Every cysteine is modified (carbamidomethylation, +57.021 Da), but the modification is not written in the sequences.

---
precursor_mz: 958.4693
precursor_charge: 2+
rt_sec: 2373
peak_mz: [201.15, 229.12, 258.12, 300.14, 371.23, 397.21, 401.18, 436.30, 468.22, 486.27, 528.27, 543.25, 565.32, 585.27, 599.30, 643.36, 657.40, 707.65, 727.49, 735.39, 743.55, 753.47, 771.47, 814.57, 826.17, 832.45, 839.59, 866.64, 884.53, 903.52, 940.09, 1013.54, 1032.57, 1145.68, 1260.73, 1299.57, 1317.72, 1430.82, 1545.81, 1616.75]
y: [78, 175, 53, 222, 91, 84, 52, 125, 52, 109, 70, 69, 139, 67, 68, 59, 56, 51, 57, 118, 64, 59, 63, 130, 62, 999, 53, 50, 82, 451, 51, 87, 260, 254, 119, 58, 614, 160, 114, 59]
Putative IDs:
#1 DLAADLGDLEAPGLEMGTK, 99%
PTMs: none
Elemental formula: C81H134N20O31S
Calculated mass: 1914.9245 Da
Precursor error: -0.2 ppm
Intensity explained: 85%
Bonds covered: 13 of 18
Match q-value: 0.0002
Observed mass: 1914.924 Da
Residues the ladder does not order: D1-L2, G13-L14, M16-K19
Interpreted peaks: y8+ (832.45); y13+ (1317.72); y9+ (903.52); y10+ (1032.57); y11+ (1145.68); b3+ (300.14); b2+ (229.12); y14+ (1430.82); y5+ (565.32); y8-H2O+ (814.57); y4+ (436.30); y12+ (1260.73); y7+ (735.39); y15+ (1545.81); b5+ (486.27); b4+ (371.23); b10+ (1013.54); b9+ (884.53); a2+ (201.15); b6+ (599.30); a8+ (743.55); b8+ (771.47); y16+ (1616.75); b8-H2O+ (753.47); y13-H2O+ (1299.57); b5-H2O+ (468.22)

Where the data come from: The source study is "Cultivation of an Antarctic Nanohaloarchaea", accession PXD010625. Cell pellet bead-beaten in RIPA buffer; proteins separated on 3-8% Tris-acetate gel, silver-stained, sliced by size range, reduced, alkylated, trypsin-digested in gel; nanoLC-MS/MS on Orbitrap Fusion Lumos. Enzyme used for proteolysis: trypsin. Source instrument: Orbitrap Fusion Lumos. Fragment m/z values are accurate only to about 0.5.